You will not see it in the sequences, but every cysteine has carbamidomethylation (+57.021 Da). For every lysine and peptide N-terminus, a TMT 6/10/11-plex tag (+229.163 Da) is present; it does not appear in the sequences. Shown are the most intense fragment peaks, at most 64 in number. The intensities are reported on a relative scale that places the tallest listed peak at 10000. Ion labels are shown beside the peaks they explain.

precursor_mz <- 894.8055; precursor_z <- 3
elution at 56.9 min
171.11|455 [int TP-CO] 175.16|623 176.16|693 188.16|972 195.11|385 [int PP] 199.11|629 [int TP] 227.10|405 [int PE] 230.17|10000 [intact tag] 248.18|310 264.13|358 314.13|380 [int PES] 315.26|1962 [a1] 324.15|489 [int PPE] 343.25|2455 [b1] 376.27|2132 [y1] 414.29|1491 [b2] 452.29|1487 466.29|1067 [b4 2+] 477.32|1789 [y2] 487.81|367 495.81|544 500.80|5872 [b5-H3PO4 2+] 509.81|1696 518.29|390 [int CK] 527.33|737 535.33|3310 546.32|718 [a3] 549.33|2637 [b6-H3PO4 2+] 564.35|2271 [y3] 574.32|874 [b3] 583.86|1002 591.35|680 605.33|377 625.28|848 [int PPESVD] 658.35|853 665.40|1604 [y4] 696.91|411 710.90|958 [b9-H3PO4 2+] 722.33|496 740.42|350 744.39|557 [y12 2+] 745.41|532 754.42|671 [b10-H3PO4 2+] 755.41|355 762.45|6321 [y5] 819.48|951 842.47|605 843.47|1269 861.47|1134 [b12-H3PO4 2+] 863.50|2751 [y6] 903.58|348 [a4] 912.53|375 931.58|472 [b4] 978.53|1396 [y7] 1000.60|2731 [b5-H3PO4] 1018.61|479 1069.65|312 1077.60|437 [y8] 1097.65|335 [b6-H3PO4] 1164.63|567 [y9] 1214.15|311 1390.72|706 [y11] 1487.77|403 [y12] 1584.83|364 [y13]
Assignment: IACKS(+79.97)PPPESVDTPTSTK - confident
Modifications: phosphorylation on S5 | Monoisotopic mass: 2681.3956 Da | Precursor mass error: -0.3 ppm | Matched intensity: 74% | Bond coverage: 16 of 17 | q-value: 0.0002 | Source protein: Proliferation marker protein Ki-67 (MKI67, P46013) | Species: Homo sapiens | Order not fixed by the main ion series: P8-E9

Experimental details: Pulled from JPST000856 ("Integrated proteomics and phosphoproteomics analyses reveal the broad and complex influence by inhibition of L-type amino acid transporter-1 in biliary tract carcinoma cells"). Biological source: Homo sapiens. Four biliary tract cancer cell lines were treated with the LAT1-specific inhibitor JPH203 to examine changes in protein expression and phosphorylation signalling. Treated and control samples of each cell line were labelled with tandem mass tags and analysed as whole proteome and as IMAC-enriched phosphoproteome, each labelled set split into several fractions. The sample: strain: KKU-213; material: biliary tract cancer cells; extract: IMAC phosphopeptide enrichment. Protease used: trypsin. Acquired on Q Exactive.